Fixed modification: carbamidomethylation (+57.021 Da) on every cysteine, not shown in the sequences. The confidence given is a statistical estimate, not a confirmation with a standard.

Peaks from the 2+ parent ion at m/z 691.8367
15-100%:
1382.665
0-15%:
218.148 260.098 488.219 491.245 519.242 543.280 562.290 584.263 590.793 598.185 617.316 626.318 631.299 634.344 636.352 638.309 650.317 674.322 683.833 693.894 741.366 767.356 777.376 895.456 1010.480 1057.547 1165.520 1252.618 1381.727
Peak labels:
218.148 y(2)
488.219 b(5)
491.245 y(5)
562.290 y(10)++
590.793 y(11)++
617.316 y(12)-H2O++
626.318 y(12)++
638.309 y(6)
767.356 y(7)
895.456 y(8)
1010.480 y(9)
1165.520 b(11)
1382.665 precursor
Putative peptide: MAGLDKEFSGEAK
Estimated confidence: 0.99
Formula: C59H95N15O21S | Monoisotopic mass: 1381.6548 Da | Mass error: +2.9 ppm | Intensity explained: 77% | Precursor neutral mass: 1381.659 Da | Specificity: one end was not made by the enzyme | Residues whose order the peaks leave open: S9-E11, A12-K13

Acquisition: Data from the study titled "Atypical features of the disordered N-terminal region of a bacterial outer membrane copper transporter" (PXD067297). The sample was taken from Caulobacter vibrioides NA1000. Recorded for this sample: strain: NA1000; medium: PYE. The digest was prepared with trypsin. Mass spectrometer: timsTOF Pro.